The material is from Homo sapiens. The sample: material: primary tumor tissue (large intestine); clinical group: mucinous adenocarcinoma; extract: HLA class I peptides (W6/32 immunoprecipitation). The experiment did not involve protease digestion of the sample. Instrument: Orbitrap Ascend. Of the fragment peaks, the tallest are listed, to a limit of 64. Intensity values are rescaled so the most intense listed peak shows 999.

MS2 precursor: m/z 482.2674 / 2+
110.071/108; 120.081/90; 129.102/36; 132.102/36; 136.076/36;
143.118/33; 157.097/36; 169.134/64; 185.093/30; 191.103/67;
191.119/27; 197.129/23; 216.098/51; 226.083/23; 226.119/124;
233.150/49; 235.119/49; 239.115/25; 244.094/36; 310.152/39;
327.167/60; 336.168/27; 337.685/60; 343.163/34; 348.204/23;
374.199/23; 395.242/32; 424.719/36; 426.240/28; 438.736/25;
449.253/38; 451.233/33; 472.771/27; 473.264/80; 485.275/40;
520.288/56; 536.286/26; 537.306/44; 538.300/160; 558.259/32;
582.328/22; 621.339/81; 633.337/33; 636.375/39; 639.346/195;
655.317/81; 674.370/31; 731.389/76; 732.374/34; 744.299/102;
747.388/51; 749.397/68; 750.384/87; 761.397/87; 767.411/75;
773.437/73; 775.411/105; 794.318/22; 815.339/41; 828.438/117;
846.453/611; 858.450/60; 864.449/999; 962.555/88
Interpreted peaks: 191.103 is y2 +TA; 538.300 is y5 +PLH; 639.346 is y6 +T; 767.411 is y7 +Q; 864.449 is y8 +P; 197.129 is b2 +VP; 426.240 is b4 +QT; 636.375 is b6 +PL; 773.437 is b7 +H; 310.152 is y3-H2O; 520.288 is y5-H2O; 621.339 is y6-H2O; 749.397 is y7-H2O; 750.384 is y7-NH3; 846.453 is y8-H2O; 169.134 is a2; 473.264 is precursor-H2O 2+; 226.119 is internal PQ; 239.115 is internal HT; 327.167 is internal PQT; 348.204 is internal PLH; 449.253 is internal TPLH; 537.306 is internal PQTPL; 110.071 is imm H
Possible identities:
1) VPQTPLHTA	99%
Monoisotopic mass: 962.5185 Da
Error: +1.8 ppm
Share of listed intensity explained: 63%
Protein match: MAP kinase-activated protein kinase 3 (MAPKAPK3, Q16644)
Order not fixed by the main ion series: P5-L6, T8-A9